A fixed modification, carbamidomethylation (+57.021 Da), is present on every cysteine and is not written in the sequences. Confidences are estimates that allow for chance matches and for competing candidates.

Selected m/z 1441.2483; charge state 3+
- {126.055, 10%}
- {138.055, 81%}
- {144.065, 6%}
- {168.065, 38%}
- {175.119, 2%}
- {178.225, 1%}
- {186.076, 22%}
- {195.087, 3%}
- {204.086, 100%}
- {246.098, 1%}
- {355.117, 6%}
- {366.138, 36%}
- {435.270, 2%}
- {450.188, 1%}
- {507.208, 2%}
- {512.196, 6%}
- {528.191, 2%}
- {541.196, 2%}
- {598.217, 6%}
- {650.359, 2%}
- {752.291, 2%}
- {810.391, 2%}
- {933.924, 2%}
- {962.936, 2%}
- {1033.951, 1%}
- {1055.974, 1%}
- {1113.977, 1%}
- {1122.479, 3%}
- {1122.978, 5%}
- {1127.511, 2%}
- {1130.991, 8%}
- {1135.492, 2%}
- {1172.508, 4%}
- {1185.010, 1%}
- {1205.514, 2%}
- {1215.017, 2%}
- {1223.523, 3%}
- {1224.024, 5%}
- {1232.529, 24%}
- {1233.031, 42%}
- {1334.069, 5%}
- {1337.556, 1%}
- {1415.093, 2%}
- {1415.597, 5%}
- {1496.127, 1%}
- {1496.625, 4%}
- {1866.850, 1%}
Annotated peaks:
* 138.055 = oxonium HexNAc fragment
* 144.065 = oxonium HexNAc fragment
* 168.065 = oxonium HexNAc-2H2O
* 175.119 = y1+
* 186.076 = oxonium HexNAc-H2O
* 195.087 = b2+
* 204.086 = oxonium HexNAc
* 355.117 = b3+
* 366.138 = oxonium HexHexNAc
* 435.270 = y3+
* 512.196 = oxonium HexHexNAcFuc
* 528.191 = oxonium Hex2HexNAc
* 541.196 = b4+
* 598.217 = b5+
* 650.359 = y5+
* 752.291 = b7+
* 810.391 = y6+
* 1033.951 = y17++
* 1130.991 = Y0++
* 1232.529 = Y1++
* 1233.031 = Y1++ isotope
* 1334.069 = Y2++
* 1337.556 = b12+
* 1415.093 = Y3++
* 1415.597 = Y3++ isotope
* 1496.127 = Y4++
* 1496.625 = Y4++ isotope
Hits:
1. GHCWGPGPTQCVNCSQFLR with an N-glycan of about 2061 Da, composition not settled [90%]

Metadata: The sample under study is from Homo sapiens. The sample: material: ErbB2 immunoprecipitate, gel band. The digestion used trypsin. Peptides were fragmented with HCD and the spectra were recorded on Orbitrap Fusion.